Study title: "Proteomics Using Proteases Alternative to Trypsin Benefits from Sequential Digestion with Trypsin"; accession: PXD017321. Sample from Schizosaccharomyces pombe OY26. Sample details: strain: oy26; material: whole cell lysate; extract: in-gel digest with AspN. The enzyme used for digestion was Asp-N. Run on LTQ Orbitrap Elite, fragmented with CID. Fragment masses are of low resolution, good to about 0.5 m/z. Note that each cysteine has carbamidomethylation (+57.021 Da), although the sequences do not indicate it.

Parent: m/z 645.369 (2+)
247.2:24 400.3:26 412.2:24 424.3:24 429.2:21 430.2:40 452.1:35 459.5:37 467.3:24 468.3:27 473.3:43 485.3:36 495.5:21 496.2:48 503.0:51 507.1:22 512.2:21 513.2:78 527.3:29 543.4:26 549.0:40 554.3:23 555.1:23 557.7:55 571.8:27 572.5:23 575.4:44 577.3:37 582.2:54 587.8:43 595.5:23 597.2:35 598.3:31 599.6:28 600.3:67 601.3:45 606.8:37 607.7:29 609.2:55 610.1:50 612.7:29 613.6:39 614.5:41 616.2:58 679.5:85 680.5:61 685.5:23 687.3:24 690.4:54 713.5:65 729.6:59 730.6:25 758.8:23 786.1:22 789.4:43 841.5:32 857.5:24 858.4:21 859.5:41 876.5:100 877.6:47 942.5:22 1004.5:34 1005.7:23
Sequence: DAVKSVLKTTVE
Match confidence: 0.99
Modifications: none; Monoisotopic mass: 1288.7238 Da; Share of listed intensity explained: 28%; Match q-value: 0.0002; Protein: 3-hydroxy-3-methylglutaryl-coenzyme A reductase (hmg1, Q10283); Position in protein: 870-881; Organism: Schizosaccharomyces pombe; Observed mass: 1288.723 Da; Order not shown by the fragments: A2-V3
Interpreted peaks:
y2 247.2
y5 577.3
y6 690.4
y7 789.4
y8 876.5
y9 1004.5
y9^2 503.0
y11^2 587.8
b6 600.3
b7 713.5
b8 841.5
b9 942.5
b11^2 571.8
y8 iso1 877.6
y9 iso1 1005.7